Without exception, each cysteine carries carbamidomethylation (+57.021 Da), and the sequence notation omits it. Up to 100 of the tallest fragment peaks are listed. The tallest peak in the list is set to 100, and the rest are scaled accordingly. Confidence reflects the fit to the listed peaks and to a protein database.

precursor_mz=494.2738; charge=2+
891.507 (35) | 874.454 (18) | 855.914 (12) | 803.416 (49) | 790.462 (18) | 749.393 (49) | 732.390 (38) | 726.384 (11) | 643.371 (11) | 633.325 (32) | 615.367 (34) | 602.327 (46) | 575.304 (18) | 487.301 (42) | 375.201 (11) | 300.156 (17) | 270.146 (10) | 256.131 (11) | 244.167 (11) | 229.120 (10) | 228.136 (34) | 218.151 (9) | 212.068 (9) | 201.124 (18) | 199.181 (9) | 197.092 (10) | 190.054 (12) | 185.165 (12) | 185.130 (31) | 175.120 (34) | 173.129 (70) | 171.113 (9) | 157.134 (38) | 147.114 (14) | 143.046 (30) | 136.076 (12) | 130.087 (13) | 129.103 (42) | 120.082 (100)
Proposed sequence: LADLLDEAK
ID confidence: 99%
Other possibilities: none in contention
Elemental formula: C43H74N10O16
Theoretical neutral mass: 986.5284 Da
Backbone bonds with an ion: 6 of 8
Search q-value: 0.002
Neutral mass: 986.533 Da
Stretches of unproven order: L5-E7
Fragment assignments:
y1-H2O: 129.10
y1-NH3: 130.09
y1: 147.11
a2: 157.13
b2: 185.13
y2-NH3: 201.12
y2: 218.15
b3: 300.16
y5: 575.30
y7: 803.42
y8: 874.45

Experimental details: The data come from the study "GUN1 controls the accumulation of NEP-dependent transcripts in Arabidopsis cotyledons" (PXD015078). Taxon: Arabidopsis thaliana. Conditions of this sample: strain: Col-0; genotype: wild type; material: seedlings (cotyledons); treatment: lincomycin; time: 6 days after sowing; extract: soluble protein fraction. Proteolysis: trypsin. Acquisition instrument: Q Exactive.